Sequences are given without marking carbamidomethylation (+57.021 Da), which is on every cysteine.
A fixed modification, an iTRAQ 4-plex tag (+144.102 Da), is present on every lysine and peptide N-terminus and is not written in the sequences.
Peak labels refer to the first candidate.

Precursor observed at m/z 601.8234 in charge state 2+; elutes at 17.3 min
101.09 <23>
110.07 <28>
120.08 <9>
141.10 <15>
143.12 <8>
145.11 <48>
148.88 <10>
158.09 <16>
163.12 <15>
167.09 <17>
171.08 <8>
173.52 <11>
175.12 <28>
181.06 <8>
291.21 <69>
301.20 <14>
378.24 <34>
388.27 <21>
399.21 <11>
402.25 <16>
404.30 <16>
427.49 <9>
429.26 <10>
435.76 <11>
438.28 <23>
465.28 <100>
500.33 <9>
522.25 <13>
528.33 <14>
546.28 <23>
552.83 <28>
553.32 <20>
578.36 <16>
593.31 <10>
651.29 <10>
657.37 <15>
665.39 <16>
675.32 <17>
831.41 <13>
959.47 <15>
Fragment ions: 110.07 Imm-H; 120.08 Imm-F; 145.11 cleaved tag; 158.09 y1-NH3; 175.12 y1; 399.21 y3; 429.26 b3; 500.33 a4; 528.33 b4; 546.28 y4; 593.31 prec-NH3++; 657.37 b5; 675.32 y5; 831.41 y7; 959.47 y8
Best candidate: VQGVEFSHR
Confidence in the match: near certain
Alternative assignments: none close
Modifications: only the fixed ones | Precursor error: -0.3 ppm | Intensity explained: 33% | Backbone bonds with an ion: 7 of 8 | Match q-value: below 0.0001 | Precursor neutral mass: 1201.632 Da

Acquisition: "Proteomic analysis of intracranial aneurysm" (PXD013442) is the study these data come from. Biological source: Homo sapiens. Recorded for this sample: material: brain vessel tissue; groups in itraq mix: control and three intracranial aneurysm subgroups (pooled). The digesting enzyme was trypsin. Precursors were fragmented using HCD; instrument: LTQ Orbitrap.